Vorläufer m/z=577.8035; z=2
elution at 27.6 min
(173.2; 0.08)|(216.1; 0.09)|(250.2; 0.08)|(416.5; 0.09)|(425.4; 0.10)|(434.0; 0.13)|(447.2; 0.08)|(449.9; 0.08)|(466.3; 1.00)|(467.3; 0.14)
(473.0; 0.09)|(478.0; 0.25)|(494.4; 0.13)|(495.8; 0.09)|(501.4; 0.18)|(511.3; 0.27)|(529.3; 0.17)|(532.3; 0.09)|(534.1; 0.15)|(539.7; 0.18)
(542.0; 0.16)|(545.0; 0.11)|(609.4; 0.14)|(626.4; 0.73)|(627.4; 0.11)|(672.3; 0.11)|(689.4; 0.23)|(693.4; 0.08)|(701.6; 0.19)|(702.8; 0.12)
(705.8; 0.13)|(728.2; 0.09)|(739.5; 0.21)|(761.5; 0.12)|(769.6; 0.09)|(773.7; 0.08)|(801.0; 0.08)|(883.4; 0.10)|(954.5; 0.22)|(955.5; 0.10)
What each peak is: y4 (466.3), y5 (626.4), y6 (739.5), y8 (954.5), y8 2+ (478.0), b5 (529.3), b6 (689.4), b8 (883.4), b5-H2O (511.3), b6-NH3 (672.3), a2 (173.2), a5 (501.4), y4 iso1 (467.3), y5 iso1 (627.4), y8 iso1 (955.5)
Proposed sequence: TVSQIC(+57.02)PPPR (confidence 99%)
PTMs: carbamidomethylation on C6 | Calculated mass: 1153.5914 Da | Bonds covered: 5 of 9 | Order taken from the database: T1-V2, S3-Q4, P9-R10

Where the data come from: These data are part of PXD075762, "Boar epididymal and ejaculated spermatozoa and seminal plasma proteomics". Species: Sus scrofa domesticus. The study characterises the proteomes of boar epididymal spermatozoa, ejaculated spermatozoa and seminal plasma to identify seminal plasma proteins bound to ejaculated sperm. Pooled samples from several boars were separated by SDS-PAGE into 20 gel bands each, and each band was analysed by nanoLC-MS/MS, in technical triplicate for the sperm samples. Peptides were produced with trypsin as the protease. Instrument and fragmentation method: LTQ Orbitrap Velos, CID. Fragment masses are of low resolution, good to about 0.5 m/z.